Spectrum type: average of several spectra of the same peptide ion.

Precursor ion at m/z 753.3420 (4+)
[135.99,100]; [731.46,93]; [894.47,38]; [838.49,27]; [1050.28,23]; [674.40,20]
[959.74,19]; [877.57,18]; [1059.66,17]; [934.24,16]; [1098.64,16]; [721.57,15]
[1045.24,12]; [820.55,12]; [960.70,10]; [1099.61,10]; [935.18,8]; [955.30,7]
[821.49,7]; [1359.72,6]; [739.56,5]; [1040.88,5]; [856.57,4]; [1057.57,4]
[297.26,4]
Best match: EQQRPAQPYPYHAADGGSYYGDQQQR
Conf.: 0.90
Modified residues: none
Monoisotopic mass: 3009.3390 Da
Explained intensity: 75%
Bonds covered: 7 of 25
Marked peaks:
ion	m/z
y5	674.40
y6	731.46
y7	894.47
y8	1057.57
b7	838.49
b9	1098.64
b17²⁺	934.24
y25-H2O³⁺	955.30
b7-H2O	820.55
b12-H2O²⁺	739.56
b19-H2O²⁺	1050.28
Imm-Y	135.99
b9 isotope	1099.61

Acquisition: Sample: Zea mays. The technique used to fragment the peptides was HCD. Expect fragment mass errors of up to 0.5 m/z.